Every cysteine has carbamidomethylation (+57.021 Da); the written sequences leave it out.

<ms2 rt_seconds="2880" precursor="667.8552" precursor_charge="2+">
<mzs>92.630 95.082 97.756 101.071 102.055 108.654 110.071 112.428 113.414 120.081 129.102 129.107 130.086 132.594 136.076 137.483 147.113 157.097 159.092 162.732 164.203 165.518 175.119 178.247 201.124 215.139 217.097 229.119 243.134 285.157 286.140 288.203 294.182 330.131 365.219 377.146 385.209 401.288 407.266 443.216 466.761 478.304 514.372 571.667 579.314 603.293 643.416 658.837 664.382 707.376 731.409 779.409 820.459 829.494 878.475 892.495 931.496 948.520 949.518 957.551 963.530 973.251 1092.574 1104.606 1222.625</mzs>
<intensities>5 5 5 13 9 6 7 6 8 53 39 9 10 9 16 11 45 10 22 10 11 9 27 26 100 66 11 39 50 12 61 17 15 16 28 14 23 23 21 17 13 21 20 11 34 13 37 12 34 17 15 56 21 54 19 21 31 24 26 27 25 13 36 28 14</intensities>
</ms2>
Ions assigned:
  102.055 E immonium
  120.081 F immonium
  129.102 y1-H2O
  130.086 y1-NH3
  147.113 y1
  159.092 W immonium
  215.139 a2
  243.134 b2
  294.182 y2
  330.131 int. EEA
  365.219 y3
  443.216 b4
  478.304 y4
  664.382 y5
  779.409 y6
  892.495 y7
  963.530 y8
  1092.574 y9
First choice: IEEALDWIAFK (very strong, 99%)
Elemental formula: C64H95N13O18 | Mass error: +3.0 ppm | Cleavages seen: 9 of 10 | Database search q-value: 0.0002 | Protein's organism: Prevotella intermedia | Neutral mass: 1333.696 Da | Stretches of unproven order: I1-E2

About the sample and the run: Organism of origin: Prevotella intermedia ATCC 25611 = DSM 20706. Digestion protease: trypsin. Mass spectrometer: Orbitrap Fusion Lumos.